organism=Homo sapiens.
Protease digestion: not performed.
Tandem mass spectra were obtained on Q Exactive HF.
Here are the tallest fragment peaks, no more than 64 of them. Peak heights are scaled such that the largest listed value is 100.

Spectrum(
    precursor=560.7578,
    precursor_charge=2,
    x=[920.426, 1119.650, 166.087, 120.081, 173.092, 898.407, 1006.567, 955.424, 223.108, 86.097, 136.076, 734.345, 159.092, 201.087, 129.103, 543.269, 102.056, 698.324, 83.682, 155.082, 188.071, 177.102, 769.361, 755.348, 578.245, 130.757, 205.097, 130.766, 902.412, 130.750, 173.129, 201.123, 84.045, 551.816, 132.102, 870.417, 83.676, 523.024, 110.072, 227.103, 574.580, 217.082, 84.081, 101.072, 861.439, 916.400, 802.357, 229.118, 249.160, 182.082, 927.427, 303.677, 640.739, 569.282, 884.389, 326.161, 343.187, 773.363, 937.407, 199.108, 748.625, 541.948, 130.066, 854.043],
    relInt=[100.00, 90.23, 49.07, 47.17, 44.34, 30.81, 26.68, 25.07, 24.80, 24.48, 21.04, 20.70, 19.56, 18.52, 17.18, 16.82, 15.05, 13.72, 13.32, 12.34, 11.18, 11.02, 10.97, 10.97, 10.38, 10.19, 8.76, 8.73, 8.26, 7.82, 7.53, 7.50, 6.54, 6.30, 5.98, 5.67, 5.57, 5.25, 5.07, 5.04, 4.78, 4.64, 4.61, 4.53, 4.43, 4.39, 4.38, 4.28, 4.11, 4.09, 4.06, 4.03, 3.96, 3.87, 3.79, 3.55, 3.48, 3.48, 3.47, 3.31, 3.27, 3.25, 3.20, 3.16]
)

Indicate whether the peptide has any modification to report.
The answer is no.

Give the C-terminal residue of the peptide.
Phenylalanine, symbol F.

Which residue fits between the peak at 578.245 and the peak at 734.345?
Difference 156.100, in line with arginine (R) (residue mass 156.101).

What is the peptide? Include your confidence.
- AEWRPEEGF, very strong, 99%

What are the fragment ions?
Imm-E-H2O at 84.05, Imm-E at 102.06, Imm-F at 120.08, Imm-W at 159.09, y1 at 166.09, a2 at 173.09, int. PE-CO at 199.11, b2 at 201.09, y2-H2O at 205.10, y2 at 223.11, int. PE at 227.10, int. WR at 343.19, b4 at 543.27, int. EWRP at 569.28, y5 at 578.25, y6 at 734.35, b6 at 769.36, b7 at 898.41, y7-H2O at 902.41, y7 at 920.43, a8 at 927.43, b8-H2O at 937.41, b8 at 955.42

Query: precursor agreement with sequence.
Against the calculated m/z of 560.7565, the error is +2.3 ppm.

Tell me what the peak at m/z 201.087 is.
The signal at m/z 201.087 is annotated b2: the first 2 residues (AE), charge 1+.